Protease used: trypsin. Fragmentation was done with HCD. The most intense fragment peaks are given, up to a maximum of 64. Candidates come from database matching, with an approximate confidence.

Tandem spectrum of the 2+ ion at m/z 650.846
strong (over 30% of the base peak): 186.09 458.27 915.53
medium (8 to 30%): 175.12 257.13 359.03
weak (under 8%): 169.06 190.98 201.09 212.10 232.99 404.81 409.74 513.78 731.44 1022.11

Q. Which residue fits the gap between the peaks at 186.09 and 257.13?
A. Observed 71.04, residue mass 71.04, matched to alanine (A).

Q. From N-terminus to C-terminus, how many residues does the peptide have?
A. Its length is 12 residues.

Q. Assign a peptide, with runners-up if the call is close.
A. ANAEPSEKVSLR
Probability correct: 99%
Lower-ranked matches: n/a

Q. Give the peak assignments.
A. [(169.06, "b2-NH3"), (175.12, "y1"), (186.09, "b2"), (201.09, "int. AE"), (257.13, "b3"), (409.74, "y7++"), (458.27, "y8++"), (513.78, "y9-H2O++"), (731.44, "y6"), (915.53, "y8")]